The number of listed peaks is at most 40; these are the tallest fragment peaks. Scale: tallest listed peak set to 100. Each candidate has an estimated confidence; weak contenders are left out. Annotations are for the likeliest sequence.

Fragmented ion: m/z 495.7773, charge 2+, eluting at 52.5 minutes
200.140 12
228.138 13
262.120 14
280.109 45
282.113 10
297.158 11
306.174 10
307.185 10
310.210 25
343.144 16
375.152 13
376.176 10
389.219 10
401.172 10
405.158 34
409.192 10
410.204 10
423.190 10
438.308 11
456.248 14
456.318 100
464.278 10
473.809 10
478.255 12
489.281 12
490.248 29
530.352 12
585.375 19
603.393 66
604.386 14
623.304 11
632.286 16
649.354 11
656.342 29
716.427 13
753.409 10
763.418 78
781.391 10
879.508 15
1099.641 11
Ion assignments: 456.318 (y(4)); 763.418 (y(6)); 603.393 (y(5)); 405.158 (int. C[+57.0215]FP); 310.210 (int. PLV); 632.286 (b(5)); 200.140 (a(2)); 438.308 (y(4)-18)
Best match: [+57.0215]-GLC[+57.0215]FPLVK [0.70]
Precursor neutral mass: 989.540 Da

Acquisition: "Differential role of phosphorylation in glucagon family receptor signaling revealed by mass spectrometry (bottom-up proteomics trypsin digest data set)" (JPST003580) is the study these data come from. The sample material stems from Homo sapiens. Sample details: strain: FreeStyle 293-F; material: cells; treatment: vehicle (DMSO); time: 10 min. The digest was prepared with trypsin.